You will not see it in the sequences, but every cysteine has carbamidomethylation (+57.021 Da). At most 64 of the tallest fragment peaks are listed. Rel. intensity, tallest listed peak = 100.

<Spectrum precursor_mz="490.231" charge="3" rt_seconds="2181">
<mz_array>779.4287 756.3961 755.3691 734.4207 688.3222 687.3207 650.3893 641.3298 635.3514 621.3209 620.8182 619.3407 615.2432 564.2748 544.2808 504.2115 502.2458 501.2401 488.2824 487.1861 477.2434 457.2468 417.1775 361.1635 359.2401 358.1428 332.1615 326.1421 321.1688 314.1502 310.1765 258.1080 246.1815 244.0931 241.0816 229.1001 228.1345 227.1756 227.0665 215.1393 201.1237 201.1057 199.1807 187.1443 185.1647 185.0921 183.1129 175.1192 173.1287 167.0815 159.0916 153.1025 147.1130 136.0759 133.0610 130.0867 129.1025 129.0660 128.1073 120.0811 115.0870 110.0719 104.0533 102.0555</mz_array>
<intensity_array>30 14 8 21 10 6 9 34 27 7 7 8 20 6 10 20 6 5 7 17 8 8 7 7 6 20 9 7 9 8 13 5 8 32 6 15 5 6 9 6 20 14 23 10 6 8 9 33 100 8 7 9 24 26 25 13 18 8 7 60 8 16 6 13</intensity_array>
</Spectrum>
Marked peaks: 147.1130 = y1 +K, 310.1765 = y2 +Y, 457.2468 = y3 +F, 544.2808 = y4 +S, 641.3298 = y5 +P, 321.1688 = y5++, 755.3691 = y6 +N, 229.1001 = b2 +PM, 358.1428 = b3 +E, 487.1861 = b4 +E, 615.2432 = b5 +Q, 129.1025 = y1-H2O, 130.0867 = y1-NH3, 201.1057 = a2, 314.1502 = internal PSF-H2O, 332.1615 = internal PSF, 102.0555 = immonium E, 104.0533 = immonium M, 120.0811 = immonium F, 136.0759 = immonium Y
Assignment: PMEEQVNPSFYK [near certain, 99%]
PTMs: none | Calculated monoisotopic mass: 1467.6704 Da | Explained intensity: 37% | Cleavages seen: 10 of 11 | Precursor neutral mass: 1467.671 Da | Residues whose order the peaks leave open: P1-M2

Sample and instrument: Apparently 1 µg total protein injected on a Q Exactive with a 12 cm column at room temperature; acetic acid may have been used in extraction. Enzyme used for proteolysis: trypsin. The fragmentation method was HCD.